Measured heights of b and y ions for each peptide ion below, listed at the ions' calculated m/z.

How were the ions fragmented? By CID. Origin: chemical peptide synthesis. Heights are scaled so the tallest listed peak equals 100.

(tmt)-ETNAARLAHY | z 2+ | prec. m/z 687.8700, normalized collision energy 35
319.140(8) "y2"
359.213(13) "b1"
390.177(3) "y3"
436.743(8) "b6++"
458.243(3) "y8++"
460.260(3) "b2"
493.285(3) "b7++"
503.261(6) "y4"
508.767(4) "y9++"
528.804(18) "b8++"
574.303(11) "b3"
597.333(100) "b9++"
645.341(8) "b4"
659.362(10) "y5"
716.378(6) "b5"
730.399(4) "y6"
801.437(4) "y7"
872.479(6) "b6"
915.480(7) "y8"
985.563(1) "b7"
1016.527(20) "y9"
1056.600(11) "b8"

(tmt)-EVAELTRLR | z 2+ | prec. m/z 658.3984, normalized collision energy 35
273.180(4) "y4++"
288.203(22) "y2"
359.213(100) "b1"
394.243(2) "y6++"
429.761(15) "y7++"
444.304(6) "y3"
458.281(73) "b2"
479.296(69) "y8++"
514.801(55) "b7++"
529.318(74) "b3"
545.352(15) "y4"
571.343(52) "b8++"
771.445(31) "b5"
787.478(15) "y6"
858.516(34) "y7"
872.493(18) "b6"
957.584(53) "y8"
1028.594(29) "b7"
1141.678(46) "b8"

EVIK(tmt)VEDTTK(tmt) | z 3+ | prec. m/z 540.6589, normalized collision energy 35
229.118(15) "b2"
239.165(5) "y2++"
289.689(5) "y3++"
342.202(12) "b3"
347.203(2) "y4++"
350.234(22) "b4++"
376.276(100) "y1"
399.768(41) "b5++"
411.724(10) "y5++"
461.258(20) "y6++"
464.289(83) "b6++"
477.323(66) "y2"
521.803(37) "b7++"
572.327(39) "b8++"
578.371(32) "y3"
622.850(29) "b9++"
639.887(29) "y7++"
693.398(78) "y4"
696.429(29) "y8++"
699.460(12) "b4"
745.963(32) "y9++"
798.529(7) "b5"
822.441(41) "y5"
921.509(10) "y6"
927.571(2) "b6"

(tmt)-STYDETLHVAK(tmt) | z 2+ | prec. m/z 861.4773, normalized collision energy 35
317.202(12) "b1"
376.276(45) "y1"
418.250(7) "b2"
447.313(70) "y2"
546.381(32) "y3"
571.324(3) "y8++"
581.313(9) "b3"
588.790(8) "b8++"
638.325(5) "b9++"
652.856(6) "y9++"
673.843(9) "b10++"
683.440(64) "y4"
696.340(100) "b4"
703.380(9) "y10++"
796.524(26) "y5"
825.383(29) "b5"
897.572(20) "y6"
926.430(26) "b6"
1026.615(79) "y7"
1039.515(45) "b7"
1141.641(16) "y8"
1176.573(41) "b8"
1275.642(43) "b9"
1304.705(8) "y9"
1346.679(30) "b10"
1405.752(7) "y10"

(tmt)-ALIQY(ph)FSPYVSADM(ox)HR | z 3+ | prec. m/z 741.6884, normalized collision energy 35
230.110(9) "y3++"
301.207(5) "b1"
312.178(4) "y2"
323.142(2) "y5++"
366.658(8) "y6++"
414.291(12) "b2"
416.193(10) "y7++"
459.213(14) "y3"
497.724(5) "y8++"
527.375(27) "b3"
546.251(100) "y9++"
574.240(19) "y4"
589.767(27) "y10++"
645.277(26) "y5"
655.434(56) "b4"
663.301(8) "y11++"
732.309(75) "y6"
784.816(4) "y12++"
831.378(46) "y7"
848.845(2) "y13++"
898.464(38) "b5"
905.387(4) "y14++"
961.929(5) "y15++"
994.441(17) "y8"
1024.973(10) "b15++"
1045.532(34) "b6"
1091.494(52) "y9"
1132.564(76) "b7"
1178.526(13) "y10"
1325.594(5) "y11"
1392.680(6) "b9"
1491.749(3) "b10"

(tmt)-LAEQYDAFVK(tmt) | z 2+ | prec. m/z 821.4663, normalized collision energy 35
343.254(23) "b1"
376.276(40) "y1"
414.291(17) "b2"
475.344(16) "y2"
543.334(34) "b3"
622.413(21) "y3"
671.393(27) "b4"
693.450(100) "y4"
808.477(20) "y5"
834.456(9) "b5"
949.483(87) "b6"
971.540(22) "y6"
1020.520(16) "b7"
1099.599(21) "y7"
1167.588(21) "b8"
1228.641(17) "y8"
1266.657(28) "b9"
1299.678(28) "y9"

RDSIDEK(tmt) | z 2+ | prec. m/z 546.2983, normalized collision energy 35
272.135(13) "b2"
358.664(1) "b6++"
359.167(5) "b3"
376.276(26) "y1"
410.734(2) "y5++"
468.248(7) "y6++"
472.251(6) "b4"
505.318(100) "y2"
587.278(81) "b5"
620.345(9) "y3"
716.321(11) "b6"
733.429(5) "y4"
820.461(18) "y5"
935.488(17) "y6"

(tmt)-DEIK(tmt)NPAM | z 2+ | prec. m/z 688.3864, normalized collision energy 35
318.148(2) "y3"
345.197(8) "b1"
432.191(2) "y4"
472.794(10) "b4++"
474.240(9) "b2"
516.292(7) "y7++"
529.816(39) "b5++"
578.342(14) "b6++"
587.324(6) "b3"
613.861(100) "b7++"
789.449(7) "y5"
902.533(10) "y6"
944.582(3) "b4"
1031.576(9) "y7"
1058.625(7) "b5"

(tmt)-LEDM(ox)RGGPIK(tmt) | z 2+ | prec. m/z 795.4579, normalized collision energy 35
343.254(4) "b1"
376.276(13) "y1"
472.297(10) "b2"
489.360(1) "y2"
502.755(33) "b7++"
559.813(14) "y8++"
586.413(12) "y3"
587.324(100) "b3"
607.824(6) "b9++"
624.334(1) "y9++"
643.434(6) "y4"
700.456(14) "y5"
734.359(3) "b4"
856.557(3) "y6"
890.460(6) "b5"
947.482(2) "b6"
1003.592(47) "y7"
1004.503(20) "b7"
1101.556(1) "b8"
1118.619(3) "y8"
1214.640(10) "b9"
1247.661(4) "y9"

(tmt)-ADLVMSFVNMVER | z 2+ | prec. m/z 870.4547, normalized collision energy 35
301.207(10) "b1"
304.162(2) "y2"
403.230(3) "y3"
416.234(100) "b2"
529.318(51) "b3"
534.270(5) "y4"
628.387(55) "b4"
648.313(10) "y5"
720.355(1) "y12++"
747.382(17) "y6"
759.427(29) "b5"
846.459(26) "b6"
894.450(20) "y7"
981.482(46) "y8"
993.528(22) "b7"
1092.596(16) "b8"
1112.523(67) "y9"
1206.639(11) "b9"
1211.591(32) "y10"
1324.675(65) "y11"
1337.679(8) "b10"
1436.748(7) "b11"
1439.702(25) "y12"
1565.791(18) "b12"

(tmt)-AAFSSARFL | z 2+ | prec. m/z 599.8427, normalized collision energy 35
279.170(7) "y2"
301.207(24) "b1"
340.690(1) "y6++"
372.244(16) "b2"
414.224(1) "y7++"
435.271(13) "y3"
449.743(47) "y8++"
460.761(100) "b7++"
506.309(13) "y4"
519.313(17) "b3"
534.295(85) "b8++"
593.341(11) "y5"
606.345(6) "b4"
680.373(12) "y6"
693.377(15) "b5"
764.414(17) "b6"
827.441(18) "y7"
898.478(27) "y8"
920.515(5) "b7"